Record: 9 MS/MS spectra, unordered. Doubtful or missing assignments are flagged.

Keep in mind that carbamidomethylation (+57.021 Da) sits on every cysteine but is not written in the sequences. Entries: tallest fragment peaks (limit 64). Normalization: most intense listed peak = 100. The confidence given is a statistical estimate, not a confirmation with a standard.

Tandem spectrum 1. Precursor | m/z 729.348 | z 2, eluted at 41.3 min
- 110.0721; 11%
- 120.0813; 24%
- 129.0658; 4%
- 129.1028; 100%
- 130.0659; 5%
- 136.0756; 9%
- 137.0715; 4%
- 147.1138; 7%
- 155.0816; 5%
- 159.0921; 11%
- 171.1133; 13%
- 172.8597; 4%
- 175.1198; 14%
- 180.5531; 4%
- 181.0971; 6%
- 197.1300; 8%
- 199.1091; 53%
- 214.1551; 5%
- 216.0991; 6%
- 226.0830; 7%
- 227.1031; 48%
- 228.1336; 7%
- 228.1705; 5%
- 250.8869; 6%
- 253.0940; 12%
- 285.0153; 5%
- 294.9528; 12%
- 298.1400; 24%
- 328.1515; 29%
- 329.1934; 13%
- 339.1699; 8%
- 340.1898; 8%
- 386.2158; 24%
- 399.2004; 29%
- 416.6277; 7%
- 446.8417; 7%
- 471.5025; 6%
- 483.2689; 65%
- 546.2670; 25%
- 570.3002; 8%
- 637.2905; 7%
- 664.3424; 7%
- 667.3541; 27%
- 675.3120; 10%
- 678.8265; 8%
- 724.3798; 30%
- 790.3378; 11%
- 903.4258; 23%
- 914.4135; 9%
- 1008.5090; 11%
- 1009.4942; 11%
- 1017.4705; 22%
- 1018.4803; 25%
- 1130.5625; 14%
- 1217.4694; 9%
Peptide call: TPELNLDQ(deam)FHDK, 99%
Molecular formula: C64H96N16O23; Protein's organism: Homo sapiens
Fragment matches:
- 110.0721; 11% immonium H
- 120.0813; 24% immonium F
- 129.0658; 4% none
- 129.1028; 100% y1-H2O
- 130.0659; 5% none
- 136.0756; 9% none
- 137.0715; 4% none
- 147.1138; 7% y1
- 155.0816; 5% none
- 159.0921; 11% none
- 171.1133; 13% a2
- 172.8597; 4% none
- 175.1198; 14% none
- 180.5531; 4% none
- 181.0971; 6% b2-H2O
- 197.1300; 8% none
- 199.1091; 53% b2
- 214.1551; 5% none
- 216.0991; 6% none
- 226.0830; 7% none
- 227.1031; 48% none
- 228.1336; 7% none
- 228.1705; 5% none
- 250.8869; 6% none
- 253.0940; 12% none
- 285.0153; 5% none
- 294.9528; 12% none
- 298.1400; 24% none
- 328.1515; 29% b3
- 329.1934; 13% none
- 339.1699; 8% none
- 340.1898; 8% int. PEL
- 386.2158; 24% none
- 399.2004; 29% y3
- 416.6277; 7% none
- 446.8417; 7% none
- 471.5025; 6% none
- 483.2689; 65% none
- 546.2670; 25% y4
- 570.3002; 8% none
- 637.2905; 7% none
- 664.3424; 7% none
- 667.3541; 27% none
- 675.3120; 10% y5
- 678.8265; 8% y11++
- 724.3798; 30% none
- 790.3378; 11% y6
- 903.4258; 23% y7
- 914.4135; 9% none
- 1008.5090; 11% none
- 1009.4942; 11% none
- 1017.4705; 22% y8
- 1018.4803; 25% y8 13C
- 1130.5625; 14% y9
- 1217.4694; 9% none

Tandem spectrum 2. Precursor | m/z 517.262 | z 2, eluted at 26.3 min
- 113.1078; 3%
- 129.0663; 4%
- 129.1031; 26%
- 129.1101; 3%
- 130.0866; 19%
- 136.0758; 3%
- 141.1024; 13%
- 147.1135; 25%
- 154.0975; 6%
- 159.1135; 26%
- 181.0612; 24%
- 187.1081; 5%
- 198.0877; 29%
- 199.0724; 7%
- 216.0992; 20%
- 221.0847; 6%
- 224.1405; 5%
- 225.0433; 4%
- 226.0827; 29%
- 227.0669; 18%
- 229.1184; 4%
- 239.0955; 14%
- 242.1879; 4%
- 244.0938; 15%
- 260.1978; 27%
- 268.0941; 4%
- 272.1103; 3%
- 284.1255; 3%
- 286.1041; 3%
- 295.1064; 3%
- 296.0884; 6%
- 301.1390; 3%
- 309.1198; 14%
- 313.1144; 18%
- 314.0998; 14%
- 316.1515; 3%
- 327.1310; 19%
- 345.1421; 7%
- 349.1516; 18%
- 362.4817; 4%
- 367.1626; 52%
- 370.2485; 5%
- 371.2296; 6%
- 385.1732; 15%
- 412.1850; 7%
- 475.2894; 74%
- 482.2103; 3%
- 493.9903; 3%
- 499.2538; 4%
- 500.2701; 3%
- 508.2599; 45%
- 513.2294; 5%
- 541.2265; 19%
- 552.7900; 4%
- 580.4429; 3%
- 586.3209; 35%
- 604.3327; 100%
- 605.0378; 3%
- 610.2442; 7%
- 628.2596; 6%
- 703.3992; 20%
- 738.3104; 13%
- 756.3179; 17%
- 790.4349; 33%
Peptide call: QDSVESQLK, 99%
Molecular formula: C42H72N12O18; Protein's organism: Homo sapiens
Fragment matches:
- 113.1078; 3% none
- 129.0663; 4% none
- 129.1031; 26% y1-H2O
- 129.1101; 3% none
- 130.0866; 19% y1-NH3
- 136.0758; 3% none
- 141.1024; 13% none
- 147.1135; 25% y1
- 154.0975; 6% none
- 159.1135; 26% int. SV-CO
- 181.0612; 24% none
- 187.1081; 5% int. SV
- 198.0877; 29% none
- 199.0724; 7% none
- 216.0992; 20% a2
- 221.0847; 6% none
- 224.1405; 5% none
- 225.0433; 4% none
- 226.0827; 29% b2-H2O
- 227.0669; 18% b2-NH3
- 229.1184; 4% int. VE
- 239.0955; 14% none
- 242.1879; 4% y2-H2O
- 244.0938; 15% b2
- 260.1978; 27% y2
- 268.0941; 4% none
- 272.1103; 3% none
- 284.1255; 3% none
- 286.1041; 3% none
- 295.1064; 3% none
- 296.0884; 6% none
- 301.1390; 3% none
- 309.1198; 14% none
- 313.1144; 18% b3-H2O
- 314.0998; 14% b3-NH3
- 316.1515; 3% int. SVE
- 327.1310; 19% int. ESQ-H2O
- 345.1421; 7% int. ESQ
- 349.1516; 18% none
- 362.4817; 4% none
- 367.1626; 52% none
- 370.2485; 5% y3-H2O
- 371.2296; 6% y3-NH3
- 385.1732; 15% none
- 412.1850; 7% b4-H2O
- 475.2894; 74% y4
- 482.2103; 3% none
- 493.9903; 3% none
- 499.2538; 4% none
- 500.2701; 3% none
- 508.2599; 45% p-H2O++
- 513.2294; 5% none
- 541.2265; 19% b5-H2O
- 552.7900; 4% none
- 580.4429; 3% none
- 586.3209; 35% y5-H2O
- 604.3327; 100% y5
- 605.0378; 3% none
- 610.2442; 7% none
- 628.2596; 6% b6-H2O
- 703.3992; 20% y6
- 738.3104; 13% none
- 756.3179; 17% b7-H2O
- 790.4349; 33% y7

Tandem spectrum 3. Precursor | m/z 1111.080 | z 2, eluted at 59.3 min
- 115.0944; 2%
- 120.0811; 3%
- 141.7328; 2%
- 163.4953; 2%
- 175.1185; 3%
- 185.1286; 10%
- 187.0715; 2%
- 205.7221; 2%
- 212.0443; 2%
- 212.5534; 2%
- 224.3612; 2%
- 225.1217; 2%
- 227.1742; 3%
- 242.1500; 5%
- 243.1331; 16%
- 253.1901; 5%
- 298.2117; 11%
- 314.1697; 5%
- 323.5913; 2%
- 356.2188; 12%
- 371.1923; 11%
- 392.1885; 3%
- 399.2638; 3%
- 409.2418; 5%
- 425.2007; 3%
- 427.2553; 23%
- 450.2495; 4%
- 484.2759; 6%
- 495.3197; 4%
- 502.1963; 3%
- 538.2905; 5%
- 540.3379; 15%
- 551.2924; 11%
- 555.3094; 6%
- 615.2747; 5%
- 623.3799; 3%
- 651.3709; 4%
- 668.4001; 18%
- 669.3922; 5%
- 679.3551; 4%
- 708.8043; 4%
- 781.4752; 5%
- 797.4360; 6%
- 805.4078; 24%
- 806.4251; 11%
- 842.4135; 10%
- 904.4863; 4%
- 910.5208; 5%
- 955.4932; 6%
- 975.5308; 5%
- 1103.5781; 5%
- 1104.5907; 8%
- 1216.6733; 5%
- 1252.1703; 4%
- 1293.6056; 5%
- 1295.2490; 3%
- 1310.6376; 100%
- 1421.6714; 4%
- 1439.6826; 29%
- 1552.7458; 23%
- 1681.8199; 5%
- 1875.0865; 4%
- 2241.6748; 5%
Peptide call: ALLELQLEPEELYQTFQR isolated at M+1, 90%
Molecular formula: C101H158N24O32; Protein's organism: Homo sapiens
Fragment matches:
- 115.0944; 2% none
- 120.0811; 3% immonium F
- 141.7328; 2% none
- 163.4953; 2% none
- 175.1185; 3% y1
- 185.1286; 10% b2
- 187.0715; 2% none
- 205.7221; 2% none
- 212.0443; 2% none
- 212.5534; 2% none
- 224.3612; 2% none
- 225.1217; 2% int. LE-H2O
- 227.1742; 3% int. LL
- 242.1500; 5% int. LQ
- 243.1331; 16% int. LE
- 253.1901; 5% none
- 298.2117; 11% b3
- 314.1697; 5% none
- 323.5913; 2% none
- 356.2188; 12% int. LLE
- 371.1923; 11% int. ELQ
- 392.1885; 3% none
- 399.2638; 3% none
- 409.2418; 5% b4-H2O
- 425.2007; 3% none
- 427.2553; 23% b4
- 450.2495; 4% y3
- 484.2759; 6% int. LELQ
- 495.3197; 4% none
- 502.1963; 3% none
- 538.2905; 5% none
- 540.3379; 15% b5
- 551.2924; 11% y4
- 555.3094; 6% none
- 615.2747; 5% none
- 623.3799; 3% none
- 651.3709; 4% b6-NH3
- 668.4001; 18% b6
- 669.3922; 5% none
- 679.3551; 4% y5
- 708.8043; 4% none
- 781.4752; 5% b7
- 797.4360; 6% none
- 805.4078; 24% none
- 806.4251; 11% none
- 842.4135; 10% y6
- 904.4863; 4% none
- 910.5208; 5% b8
- 955.4932; 6% y7
- 975.5308; 5% none
- 1103.5781; 5% none
- 1104.5907; 8% none
- 1216.6733; 5% none
- 1252.1703; 4% none
- 1293.6056; 5% y10-NH3
- 1295.2490; 3% none
- 1310.6376; 100% y10
- 1421.6714; 4% y11-H2O
- 1439.6826; 29% y11
- 1552.7458; 23% y12
- 1681.8199; 5% none
- 1875.0865; 4% none
- 2241.6748; 5% none

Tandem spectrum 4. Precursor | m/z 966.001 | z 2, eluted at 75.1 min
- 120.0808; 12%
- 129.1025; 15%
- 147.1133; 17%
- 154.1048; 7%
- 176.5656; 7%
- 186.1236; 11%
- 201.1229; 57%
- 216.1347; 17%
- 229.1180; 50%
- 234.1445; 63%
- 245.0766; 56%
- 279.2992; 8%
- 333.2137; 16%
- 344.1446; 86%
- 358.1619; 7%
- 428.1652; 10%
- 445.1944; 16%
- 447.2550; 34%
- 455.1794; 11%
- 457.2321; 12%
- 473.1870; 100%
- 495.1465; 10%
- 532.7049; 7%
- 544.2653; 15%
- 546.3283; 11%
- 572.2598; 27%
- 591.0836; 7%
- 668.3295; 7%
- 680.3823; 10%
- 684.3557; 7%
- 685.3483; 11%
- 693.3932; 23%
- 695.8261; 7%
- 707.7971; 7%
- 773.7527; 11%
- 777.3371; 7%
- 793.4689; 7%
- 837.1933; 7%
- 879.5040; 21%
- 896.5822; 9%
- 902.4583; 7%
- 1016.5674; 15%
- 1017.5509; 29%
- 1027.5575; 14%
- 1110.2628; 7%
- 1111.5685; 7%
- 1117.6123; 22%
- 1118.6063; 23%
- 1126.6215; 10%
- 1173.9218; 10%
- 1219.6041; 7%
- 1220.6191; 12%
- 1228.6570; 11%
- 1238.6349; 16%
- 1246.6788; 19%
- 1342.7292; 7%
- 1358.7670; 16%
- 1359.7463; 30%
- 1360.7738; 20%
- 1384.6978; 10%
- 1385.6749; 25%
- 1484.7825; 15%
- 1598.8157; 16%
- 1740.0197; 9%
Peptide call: DLDEVLQTHSVFVNVSK isolated at M+1, 90%
Molecular formula: C85H136N22O29; Protein's organism: Homo sapiens
Fragment matches:
- 120.0808; 12% immonium F
- 129.1025; 15% y1-H2O
- 147.1133; 17% y1
- 154.1048; 7% none
- 176.5656; 7% none
- 186.1236; 11% none
- 201.1229; 57% a2
- 216.1347; 17% y2-H2O
- 229.1180; 50% b2
- 234.1445; 63% y2
- 245.0766; 56% int. DE
- 279.2992; 8% none
- 333.2137; 16% y3
- 344.1446; 86% b3
- 358.1619; 7% int. LDE
- 428.1652; 10% none
- 445.1944; 16% a4
- 447.2550; 34% y4
- 455.1794; 11% b4-H2O
- 457.2321; 12% int. LDEV
- 473.1870; 100% b4
- 495.1465; 10% none
- 532.7049; 7% none
- 544.2653; 15% a5
- 546.3283; 11% y5
- 572.2598; 27% b5
- 591.0836; 7% none
- 668.3295; 7% none
- 680.3823; 10% none
- 684.3557; 7% none
- 685.3483; 11% b6
- 693.3932; 23% y6
- 695.8261; 7% none
- 707.7971; 7% none
- 773.7527; 11% none
- 777.3371; 7% none
- 793.4689; 7% none
- 837.1933; 7% none
- 879.5040; 21% y8
- 896.5822; 9% none
- 902.4583; 7% none
- 1016.5674; 15% y9
- 1017.5509; 29% none
- 1027.5575; 14% none
- 1110.2628; 7% none
- 1111.5685; 7% none
- 1117.6123; 22% y10
- 1118.6063; 23% y10 13C
- 1126.6215; 10% none
- 1173.9218; 10% none
- 1219.6041; 7% b11-H2O
- 1220.6191; 12% none
- 1228.6570; 11% none
- 1238.6349; 16% none
- 1246.6788; 19% none
- 1342.7292; 7% none
- 1358.7670; 16% y12
- 1359.7463; 30% none
- 1360.7738; 20% none
- 1384.6978; 10% b12
- 1385.6749; 25% none
- 1484.7825; 15% none
- 1598.8157; 16% none
- 1740.0197; 9% none

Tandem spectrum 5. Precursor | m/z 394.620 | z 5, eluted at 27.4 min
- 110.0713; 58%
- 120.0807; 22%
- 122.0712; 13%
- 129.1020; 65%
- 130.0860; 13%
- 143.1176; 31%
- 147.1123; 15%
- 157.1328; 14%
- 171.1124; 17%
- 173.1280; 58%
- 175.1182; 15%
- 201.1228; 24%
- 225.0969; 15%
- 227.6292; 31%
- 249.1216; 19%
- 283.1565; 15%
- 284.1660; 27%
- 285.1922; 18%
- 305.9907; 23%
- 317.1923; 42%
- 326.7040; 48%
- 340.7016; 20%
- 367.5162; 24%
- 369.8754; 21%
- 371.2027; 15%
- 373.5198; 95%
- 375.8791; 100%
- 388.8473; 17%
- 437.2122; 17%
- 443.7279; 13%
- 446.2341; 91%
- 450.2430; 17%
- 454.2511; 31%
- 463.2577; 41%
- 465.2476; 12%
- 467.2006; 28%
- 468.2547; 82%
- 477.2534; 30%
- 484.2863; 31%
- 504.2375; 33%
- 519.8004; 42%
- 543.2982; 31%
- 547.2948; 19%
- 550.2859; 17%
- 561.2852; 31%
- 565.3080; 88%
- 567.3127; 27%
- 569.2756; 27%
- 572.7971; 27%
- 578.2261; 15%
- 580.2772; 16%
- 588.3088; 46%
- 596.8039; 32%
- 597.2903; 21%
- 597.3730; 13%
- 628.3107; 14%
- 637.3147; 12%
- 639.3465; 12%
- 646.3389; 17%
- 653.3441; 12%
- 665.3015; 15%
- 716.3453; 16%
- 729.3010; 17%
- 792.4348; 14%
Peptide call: VALKGNIETNHNLPPSHK, 90%
Molecular formula: C86H141N27O26; Protein's organism: Homo sapiens
Fragment matches:
- 110.0713; 58% immonium H
- 120.0807; 22% none
- 122.0712; 13% none
- 129.1020; 65% y1-H2O
- 130.0860; 13% y1-NH3
- 143.1176; 31% a2
- 147.1123; 15% y1
- 157.1328; 14% none
- 171.1124; 17% b2
- 173.1280; 58% none
- 175.1182; 15% none
- 201.1228; 24% none
- 225.0969; 15% none
- 227.6292; 31% none
- 249.1216; 19% none
- 283.1565; 15% y5++
- 284.1660; 27% none
- 285.1922; 18% none
- 305.9907; 23% none
- 317.1923; 42% none
- 326.7040; 48% none
- 340.7016; 20% none
- 367.5162; 24% none
- 369.8754; 21% none
- 371.2027; 15% y3
- 373.5198; 95% none
- 375.8791; 100% none
- 388.8473; 17% none
- 437.2122; 17% none
- 443.7279; 13% none
- 446.2341; 91% none
- 450.2430; 17% y4-H2O
- 454.2511; 31% none
- 463.2577; 41% none
- 465.2476; 12% y8++
- 467.2006; 28% int. TNHN
- 468.2547; 82% y4
- 477.2534; 30% none
- 484.2863; 31% none
- 504.2375; 33% none
- 519.8004; 42% none
- 543.2982; 31% none
- 547.2948; 19% y5-H2O
- 550.2859; 17% none
- 561.2852; 31% none
- 565.3080; 88% y5
- 567.3127; 27% none
- 569.2756; 27% none
- 572.7971; 27% y10++
- 578.2261; 15% none
- 580.2772; 16% none
- 588.3088; 46% none
- 596.8039; 32% none
- 597.2903; 21% none
- 597.3730; 13% none
- 628.3107; 14% y11-H2O++
- 637.3147; 12% y11++
- 639.3465; 12% none
- 646.3389; 17% b12++
- 653.3441; 12% none
- 665.3015; 15% none
- 716.3453; 16% none
- 729.3010; 17% none
- 792.4348; 14% y7

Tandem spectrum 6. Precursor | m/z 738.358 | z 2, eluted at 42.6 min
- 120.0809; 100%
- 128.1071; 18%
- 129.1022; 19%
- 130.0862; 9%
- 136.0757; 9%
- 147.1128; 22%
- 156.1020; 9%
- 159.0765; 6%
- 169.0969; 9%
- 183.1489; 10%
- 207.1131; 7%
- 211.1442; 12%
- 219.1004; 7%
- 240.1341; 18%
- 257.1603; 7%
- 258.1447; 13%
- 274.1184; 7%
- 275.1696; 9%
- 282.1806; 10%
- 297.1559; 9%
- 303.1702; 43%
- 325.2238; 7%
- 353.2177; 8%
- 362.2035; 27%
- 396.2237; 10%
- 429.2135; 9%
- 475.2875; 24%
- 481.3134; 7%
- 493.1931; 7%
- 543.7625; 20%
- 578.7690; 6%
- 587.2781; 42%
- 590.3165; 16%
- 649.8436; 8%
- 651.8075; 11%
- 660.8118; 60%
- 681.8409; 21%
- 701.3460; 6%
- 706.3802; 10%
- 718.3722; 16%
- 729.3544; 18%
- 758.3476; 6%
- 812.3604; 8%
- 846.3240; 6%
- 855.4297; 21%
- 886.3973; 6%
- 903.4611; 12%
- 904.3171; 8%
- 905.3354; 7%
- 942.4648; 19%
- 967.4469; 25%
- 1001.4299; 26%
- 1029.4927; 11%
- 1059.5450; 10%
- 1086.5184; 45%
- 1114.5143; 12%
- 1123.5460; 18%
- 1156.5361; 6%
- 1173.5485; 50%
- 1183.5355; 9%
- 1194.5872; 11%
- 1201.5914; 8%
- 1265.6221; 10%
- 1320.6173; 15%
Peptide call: (ac)-IFSGSSHQDLSQK, 99%
Molecular formula: C63H98N18O23
Fragment matches:
- 120.0809; 100% immonium F
- 128.1071; 18% a1
- 129.1022; 19% y1-H2O
- 130.0862; 9% y1-NH3
- 136.0757; 9% none
- 147.1128; 22% y1
- 156.1020; 9% b1
- 159.0765; 6% none
- 169.0969; 9% none
- 183.1489; 10% none
- 207.1131; 7% none
- 211.1442; 12% none
- 219.1004; 7% none
- 240.1341; 18% none
- 257.1603; 7% y2-H2O
- 258.1447; 13% y2-NH3
- 274.1184; 7% none
- 275.1696; 9% y2
- 282.1806; 10% none
- 297.1559; 9% none
- 303.1702; 43% b2
- 325.2238; 7% none
- 353.2177; 8% none
- 362.2035; 27% y3
- 396.2237; 10% none
- 429.2135; 9% b4-H2O
- 475.2875; 24% y4
- 481.3134; 7% none
- 493.1931; 7% none
- 543.7625; 20% y10++
- 578.7690; 6% y11-NH3++
- 587.2781; 42% y11++
- 590.3165; 16% y5
- 649.8436; 8% none
- 651.8075; 11% y12-H2O++
- 660.8118; 60% y12++
- 681.8409; 21% none
- 701.3460; 6% y6-NH3
- 706.3802; 10% none
- 718.3722; 16% y6
- 729.3544; 18% p-H2O++
- 758.3476; 6% b7
- 812.3604; 8% none
- 846.3240; 6% none
- 855.4297; 21% y7
- 886.3973; 6% b8
- 903.4611; 12% none
- 904.3171; 8% none
- 905.3354; 7% none
- 942.4648; 19% y8
- 967.4469; 25% none
- 1001.4299; 26% b9
- 1029.4927; 11% y9
- 1059.5450; 10% none
- 1086.5184; 45% y10
- 1114.5143; 12% b10
- 1123.5460; 18% none
- 1156.5361; 6% none
- 1173.5485; 50% y11
- 1183.5355; 9% b11-H2O
- 1194.5872; 11% none
- 1201.5914; 8% none
- 1265.6221; 10% none
- 1320.6173; 15% y12

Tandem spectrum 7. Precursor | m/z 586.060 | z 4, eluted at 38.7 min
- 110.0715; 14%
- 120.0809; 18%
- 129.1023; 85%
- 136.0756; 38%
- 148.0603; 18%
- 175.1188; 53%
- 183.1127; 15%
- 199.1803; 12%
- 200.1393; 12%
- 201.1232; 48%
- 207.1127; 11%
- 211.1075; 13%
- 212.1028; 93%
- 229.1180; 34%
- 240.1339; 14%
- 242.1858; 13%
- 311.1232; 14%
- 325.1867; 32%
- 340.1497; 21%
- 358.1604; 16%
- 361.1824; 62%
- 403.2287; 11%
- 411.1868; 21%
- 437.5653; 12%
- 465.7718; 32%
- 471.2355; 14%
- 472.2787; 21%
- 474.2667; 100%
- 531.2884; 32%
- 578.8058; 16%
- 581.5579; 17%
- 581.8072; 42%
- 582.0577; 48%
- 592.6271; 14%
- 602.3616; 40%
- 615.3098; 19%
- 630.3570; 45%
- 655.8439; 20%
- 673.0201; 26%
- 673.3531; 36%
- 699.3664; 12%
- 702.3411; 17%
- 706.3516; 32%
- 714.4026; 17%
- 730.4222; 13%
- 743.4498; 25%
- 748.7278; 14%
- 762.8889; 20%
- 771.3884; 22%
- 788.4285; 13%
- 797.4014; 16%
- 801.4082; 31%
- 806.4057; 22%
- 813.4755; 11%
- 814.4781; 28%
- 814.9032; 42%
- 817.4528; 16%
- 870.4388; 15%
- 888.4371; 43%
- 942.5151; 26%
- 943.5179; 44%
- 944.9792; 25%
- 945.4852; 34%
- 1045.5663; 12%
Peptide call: PNIKIFSGSSHQDLSQKIADR, 99%
Molecular formula: C101H165N31O33
Fragment matches:
- 110.0715; 14% immonium H
- 120.0809; 18% immonium F
- 129.1023; 85% none
- 136.0756; 38% none
- 148.0603; 18% none
- 175.1188; 53% y1
- 183.1127; 15% int. LS-H2O
- 199.1803; 12% none
- 200.1393; 12% none
- 201.1232; 48% int. LS
- 207.1127; 11% none
- 211.1075; 13% none
- 212.1028; 93% b2
- 229.1180; 34% int. DL
- 240.1339; 14% none
- 242.1858; 13% int. IK
- 311.1232; 14% none
- 325.1867; 32% b3
- 340.1497; 21% none
- 358.1604; 16% none
- 361.1824; 62% y3
- 403.2287; 11% none
- 411.1868; 21% none
- 437.5653; 12% y11+++
- 465.7718; 32% y8++
- 471.2355; 14% b13+++
- 472.2787; 21% none
- 474.2667; 100% y4
- 531.2884; 32% none
- 578.8058; 16% y10-NH3++
- 581.5579; 17% p-H2O++++
- 581.8072; 42% p-NH3++++
- 582.0577; 48% p-NH3++++ 13C
- 592.6271; 14% y16+++
- 602.3616; 40% y5
- 615.3098; 19% none
- 630.3570; 45% none
- 655.8439; 20% y11++
- 673.0201; 26% y18+++
- 673.3531; 36% y18+++ 13C
- 699.3664; 12% y12++
- 702.3411; 17% none
- 706.3516; 32% b13++
- 714.4026; 17% none
- 730.4222; 13% y6
- 743.4498; 25% none
- 748.7278; 14% y20+++
- 762.8889; 20% b14++
- 771.3884; 22% y14++
- 788.4285; 13% none
- 797.4014; 16% b15-H2O++
- 801.4082; 31% none
- 806.4057; 22% b15++
- 813.4755; 11% none
- 814.4781; 28% none
- 814.9032; 42% y15++
- 817.4528; 16% y7
- 870.4388; 15% b16++
- 888.4371; 43% y16++
- 942.5151; 26% none
- 943.5179; 44% none
- 944.9792; 25% y17++
- 945.4852; 34% y17++ 13C
- 1045.5663; 12% y9

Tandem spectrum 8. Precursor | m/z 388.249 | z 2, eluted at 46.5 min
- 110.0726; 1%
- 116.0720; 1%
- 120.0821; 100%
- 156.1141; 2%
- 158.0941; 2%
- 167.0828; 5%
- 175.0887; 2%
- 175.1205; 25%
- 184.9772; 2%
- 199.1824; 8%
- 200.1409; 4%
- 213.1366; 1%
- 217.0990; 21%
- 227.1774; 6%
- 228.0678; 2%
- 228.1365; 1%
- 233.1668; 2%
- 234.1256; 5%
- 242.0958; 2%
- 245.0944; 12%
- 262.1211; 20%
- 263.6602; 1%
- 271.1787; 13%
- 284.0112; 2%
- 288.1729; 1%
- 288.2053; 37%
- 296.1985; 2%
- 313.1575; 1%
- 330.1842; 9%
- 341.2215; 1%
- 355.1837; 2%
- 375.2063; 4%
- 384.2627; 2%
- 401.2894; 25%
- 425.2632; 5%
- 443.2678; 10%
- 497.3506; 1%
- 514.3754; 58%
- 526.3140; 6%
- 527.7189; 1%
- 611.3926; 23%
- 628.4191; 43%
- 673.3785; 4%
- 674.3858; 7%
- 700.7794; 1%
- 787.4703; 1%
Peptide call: FNLILR, 98%
Molecular formula: C37H62N10O8
Fragment matches:
- 110.0726; 1% none
- 116.0720; 1% none
- 120.0821; 100% immonium F
- 156.1141; 2% none
- 158.0941; 2% y1-NH3
- 167.0828; 5% none
- 175.0887; 2% none
- 175.1205; 25% y1
- 184.9772; 2% none
- 199.1824; 8% int. LI-CO
- 200.1409; 4% int. NL-CO
- 213.1366; 1% none
- 217.0990; 21% none
- 227.1774; 6% int. LI
- 228.0678; 2% none
- 228.1365; 1% int. NL
- 233.1668; 2% none
- 234.1256; 5% a2
- 242.0958; 2% none
- 245.0944; 12% b2-NH3
- 262.1211; 20% b2
- 263.6602; 1% none
- 271.1787; 13% y2-NH3
- 284.0112; 2% none
- 288.1729; 1% none
- 288.2053; 37% y2
- 296.1985; 2% none
- 313.1575; 1% none
- 330.1842; 9% none
- 341.2215; 1% int. NLI
- 355.1837; 2% none
- 375.2063; 4% b3
- 384.2627; 2% y3-NH3
- 401.2894; 25% y3
- 425.2632; 5% none
- 443.2678; 10% none
- 497.3506; 1% y4-NH3
- 514.3754; 58% y4
- 526.3140; 6% none
- 527.7189; 1% none
- 611.3926; 23% y5-NH3
- 628.4191; 43% y5
- 673.3785; 4% none
- 674.3858; 7% none
- 700.7794; 1% none
- 787.4703; 1% none

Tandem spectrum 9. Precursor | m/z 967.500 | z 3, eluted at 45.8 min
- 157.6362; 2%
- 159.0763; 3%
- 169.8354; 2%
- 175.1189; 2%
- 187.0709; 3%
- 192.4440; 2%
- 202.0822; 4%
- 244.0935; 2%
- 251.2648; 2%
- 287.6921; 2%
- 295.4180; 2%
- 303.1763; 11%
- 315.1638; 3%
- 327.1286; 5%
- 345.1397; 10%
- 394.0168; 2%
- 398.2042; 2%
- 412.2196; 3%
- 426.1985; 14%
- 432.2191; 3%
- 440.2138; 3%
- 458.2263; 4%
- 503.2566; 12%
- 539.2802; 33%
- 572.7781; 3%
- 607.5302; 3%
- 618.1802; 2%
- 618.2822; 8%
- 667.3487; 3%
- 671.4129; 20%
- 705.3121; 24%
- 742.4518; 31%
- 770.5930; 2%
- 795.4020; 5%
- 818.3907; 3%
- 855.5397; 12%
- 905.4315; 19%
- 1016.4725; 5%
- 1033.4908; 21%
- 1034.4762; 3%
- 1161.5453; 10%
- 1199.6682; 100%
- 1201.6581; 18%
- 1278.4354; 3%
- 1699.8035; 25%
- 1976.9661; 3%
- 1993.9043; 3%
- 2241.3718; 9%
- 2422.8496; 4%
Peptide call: LRSEIDNVKKQ(deam)ISNLQQSISDAEQR, 30%; or LRSEIDNVKKQISN(deam)LQQSISDAEQR, 30%; or LRSEIDN(deam)VKKQISNLQQSISDAEQR, 25%
Protein's organism: Homo sapiens
Fragment matches (first sequence):
- 157.6362; 2% none
- 159.0763; 3% none
- 169.8354; 2% none
- 175.1189; 2% y1
- 187.0709; 3% none
- 192.4440; 2% none
- 202.0822; 4% none
- 244.0935; 2% none
- 251.2648; 2% none
- 287.6921; 2% none
- 295.4180; 2% none
- 303.1763; 11% y2
- 315.1638; 3% int. ISN
- 327.1286; 5% none
- 345.1397; 10% none
- 394.0168; 2% none
- 398.2042; 2% none
- 412.2196; 3% none
- 426.1985; 14% none
- 432.2191; 3% y3
- 440.2138; 3% none
- 458.2263; 4% none
- 503.2566; 12% y4
- 539.2802; 33% none
- 572.7781; 3% none
- 607.5302; 3% none
- 618.1802; 2% none
- 618.2822; 8% y5
- 667.3487; 3% none
- 671.4129; 20% none
- 705.3121; 24% y6
- 742.4518; 31% none
- 770.5930; 2% none
- 795.4020; 5% none
- 818.3907; 3% y7
- 855.5397; 12% none
- 905.4315; 19% y8
- 1016.4725; 5% y9-NH3
- 1033.4908; 21% y9
- 1034.4762; 3% none
- 1161.5453; 10% y10
- 1199.6682; 100% none
- 1201.6581; 18% none
- 1278.4354; 3% none
- 1699.8035; 25% y15-H2O
- 1976.9661; 3% none
- 1993.9043; 3% none
- 2241.3718; 9% none
- 2422.8496; 4% none

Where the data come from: Sample from Homo sapiens. Cleavage enzyme: trypsin. Peptides were fragmented with HCD.